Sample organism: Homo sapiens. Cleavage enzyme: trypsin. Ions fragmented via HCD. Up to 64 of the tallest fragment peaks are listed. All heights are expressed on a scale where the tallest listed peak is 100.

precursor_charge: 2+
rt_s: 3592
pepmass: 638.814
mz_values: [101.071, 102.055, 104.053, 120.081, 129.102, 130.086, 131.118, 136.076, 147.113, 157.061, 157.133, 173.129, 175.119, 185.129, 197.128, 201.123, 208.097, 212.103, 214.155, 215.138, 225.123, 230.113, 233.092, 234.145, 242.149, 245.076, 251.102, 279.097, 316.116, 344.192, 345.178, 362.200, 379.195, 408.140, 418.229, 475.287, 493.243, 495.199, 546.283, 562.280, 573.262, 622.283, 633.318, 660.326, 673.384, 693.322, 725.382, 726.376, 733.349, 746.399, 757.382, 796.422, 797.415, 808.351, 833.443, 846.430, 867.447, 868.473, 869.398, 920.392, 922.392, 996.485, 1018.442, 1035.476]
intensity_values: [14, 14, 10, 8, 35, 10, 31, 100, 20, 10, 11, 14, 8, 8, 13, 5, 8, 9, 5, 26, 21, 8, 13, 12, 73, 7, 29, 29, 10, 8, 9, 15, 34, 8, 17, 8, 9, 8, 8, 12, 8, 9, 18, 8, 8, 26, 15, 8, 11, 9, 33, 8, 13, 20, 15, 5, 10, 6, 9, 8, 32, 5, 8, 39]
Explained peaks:
imm Q 101.07
imm E 102.06
imm M 104.05
y1-H2O 129.10
y1-NH3 130.09
y1 147.11
a2 214.16
b2-NH3 225.12
b2 242.15
int(N(deam)AE) 316.12
y4 493.24
y10-H2O++ 573.26
y5 622.28
y6 693.32
y7 808.35
y8 922.39
y9-NH3 1018.44
y9 1035.48
Best match: IQINN(deam)AENTMK - very high, 98%
Modifications: deamidation on N5
Molecular formula: C52H89N15O20S
Calculated mass: 1275.6129 Da
Taxon: Homo sapiens
Neutral mass: 1275.613 Da
Order not fixed by the main ion series: I1-Q2, N8-M10